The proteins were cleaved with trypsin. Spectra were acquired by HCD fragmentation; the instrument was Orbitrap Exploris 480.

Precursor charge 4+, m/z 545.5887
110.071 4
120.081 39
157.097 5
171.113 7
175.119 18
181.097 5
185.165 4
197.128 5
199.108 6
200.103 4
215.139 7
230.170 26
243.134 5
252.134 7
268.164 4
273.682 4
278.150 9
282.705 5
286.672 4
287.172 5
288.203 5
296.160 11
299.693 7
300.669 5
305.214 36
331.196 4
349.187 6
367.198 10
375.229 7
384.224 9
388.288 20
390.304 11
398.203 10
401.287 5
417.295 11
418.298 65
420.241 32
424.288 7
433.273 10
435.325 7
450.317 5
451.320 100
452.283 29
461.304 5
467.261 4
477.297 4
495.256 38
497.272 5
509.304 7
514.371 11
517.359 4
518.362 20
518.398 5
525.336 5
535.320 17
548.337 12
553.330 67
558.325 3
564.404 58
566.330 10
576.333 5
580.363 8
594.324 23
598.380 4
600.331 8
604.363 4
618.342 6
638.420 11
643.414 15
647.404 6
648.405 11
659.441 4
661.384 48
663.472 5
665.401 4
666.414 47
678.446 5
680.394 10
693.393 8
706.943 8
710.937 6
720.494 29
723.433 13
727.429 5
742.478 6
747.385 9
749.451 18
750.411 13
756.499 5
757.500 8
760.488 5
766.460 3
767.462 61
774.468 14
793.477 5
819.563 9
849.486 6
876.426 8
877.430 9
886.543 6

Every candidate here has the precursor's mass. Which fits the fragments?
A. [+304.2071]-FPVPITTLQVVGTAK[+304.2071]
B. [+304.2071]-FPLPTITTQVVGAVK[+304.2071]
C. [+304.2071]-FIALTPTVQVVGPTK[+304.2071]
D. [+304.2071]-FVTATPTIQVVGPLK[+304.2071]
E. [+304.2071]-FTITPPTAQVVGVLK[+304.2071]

Answer E: [+304.2071]-FTITPPTAQVVGVLK[+304.2071].

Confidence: near certain, 99%
Peak identities: 451.320 is y1 +K[+304.2071]; 564.404 is y2 +L; 282.705 is y2(2+); 663.472 is y3 +V; 720.494 is y4 +G; 819.563 is y5 +V; 706.943 is y11(2+); 452.283 is b1 +[+304.2071]-F; 553.330 is b2 +T; 666.414 is b3 +I; 767.462 is b4 +T; 535.320 is b2-H2O; 648.405 is b3-H2O; 749.451 is b4-H2O; 424.288 is a1; 525.336 is a2; 638.420 is a3; 278.150 is int TPP-H2O; 296.160 is int TPP; 367.198 is int PPTA; 384.224 is int QVVG; 398.203 is int PTAQ; 495.256 is int PPTAQ; 497.272 is int PTAQV; 594.324 is int PPTAQV; 120.081 is imm. F; 305.214 is intact tag
Likely interfering peptide: [+304.2071]-DPTEEIEILLR, 3+, precursor 544.64. Ions: 175.119 is y1; 288.203 is y2; 401.287 is y3; 514.371 is y4; 618.342 is b3; 643.414 is y5; 747.385 is b4; 756.499 is y6; 876.426 is b5